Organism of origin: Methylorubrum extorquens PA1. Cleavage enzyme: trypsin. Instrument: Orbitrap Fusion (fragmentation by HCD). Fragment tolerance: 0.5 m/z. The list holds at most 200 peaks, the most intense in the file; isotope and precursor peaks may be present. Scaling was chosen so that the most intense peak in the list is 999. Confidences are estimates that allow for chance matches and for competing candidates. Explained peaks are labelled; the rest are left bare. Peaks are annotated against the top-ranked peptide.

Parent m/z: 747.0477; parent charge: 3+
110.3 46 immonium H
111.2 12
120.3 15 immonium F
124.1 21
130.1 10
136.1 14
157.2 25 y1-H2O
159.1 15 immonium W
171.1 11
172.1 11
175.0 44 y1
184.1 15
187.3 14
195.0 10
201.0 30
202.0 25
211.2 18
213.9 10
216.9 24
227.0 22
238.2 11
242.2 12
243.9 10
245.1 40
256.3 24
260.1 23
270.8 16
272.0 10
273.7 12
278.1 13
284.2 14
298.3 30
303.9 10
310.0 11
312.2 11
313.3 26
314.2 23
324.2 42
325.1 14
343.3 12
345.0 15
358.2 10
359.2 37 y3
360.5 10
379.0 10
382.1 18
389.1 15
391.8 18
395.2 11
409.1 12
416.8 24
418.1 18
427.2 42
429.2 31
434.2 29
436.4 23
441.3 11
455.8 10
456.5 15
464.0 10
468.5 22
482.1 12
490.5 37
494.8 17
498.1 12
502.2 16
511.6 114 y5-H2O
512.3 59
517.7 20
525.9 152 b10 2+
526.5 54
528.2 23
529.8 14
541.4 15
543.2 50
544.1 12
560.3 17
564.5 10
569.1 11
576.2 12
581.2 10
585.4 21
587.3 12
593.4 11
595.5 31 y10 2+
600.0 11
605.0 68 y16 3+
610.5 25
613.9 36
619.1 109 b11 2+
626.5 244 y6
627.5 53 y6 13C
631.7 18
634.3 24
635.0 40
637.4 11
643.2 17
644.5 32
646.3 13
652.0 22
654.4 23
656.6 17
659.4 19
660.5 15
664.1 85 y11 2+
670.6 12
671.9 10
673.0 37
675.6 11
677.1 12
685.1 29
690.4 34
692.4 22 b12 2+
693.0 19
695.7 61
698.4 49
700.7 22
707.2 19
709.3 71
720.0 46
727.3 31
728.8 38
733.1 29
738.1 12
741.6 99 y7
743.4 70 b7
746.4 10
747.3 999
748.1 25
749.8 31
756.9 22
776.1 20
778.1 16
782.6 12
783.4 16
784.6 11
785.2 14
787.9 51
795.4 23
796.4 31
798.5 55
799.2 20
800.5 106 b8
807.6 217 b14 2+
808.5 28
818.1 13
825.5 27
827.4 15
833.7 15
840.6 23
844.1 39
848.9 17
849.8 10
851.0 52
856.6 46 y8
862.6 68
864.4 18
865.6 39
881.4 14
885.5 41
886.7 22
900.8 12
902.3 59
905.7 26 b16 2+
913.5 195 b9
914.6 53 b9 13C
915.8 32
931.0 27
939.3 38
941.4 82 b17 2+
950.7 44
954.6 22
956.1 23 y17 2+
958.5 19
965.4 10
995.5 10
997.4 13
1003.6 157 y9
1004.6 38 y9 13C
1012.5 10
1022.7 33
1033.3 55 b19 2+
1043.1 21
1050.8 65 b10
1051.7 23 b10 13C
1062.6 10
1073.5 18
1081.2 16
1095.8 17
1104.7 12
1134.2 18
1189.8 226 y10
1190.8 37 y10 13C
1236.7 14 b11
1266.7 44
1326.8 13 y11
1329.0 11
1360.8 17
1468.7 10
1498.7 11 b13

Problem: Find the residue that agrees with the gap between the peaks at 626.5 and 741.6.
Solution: A gap of 115.1 fits aspartate (D), residue mass 115.0.

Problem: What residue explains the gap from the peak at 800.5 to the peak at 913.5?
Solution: The spacing of 113.0 matches leucine or isoleucine (L/I), whose residue mass is 113.1.

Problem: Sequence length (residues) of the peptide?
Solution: The peptide is 20 residues long.

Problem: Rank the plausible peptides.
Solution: DRGVDLSGLHWFDDPVALAR [99%]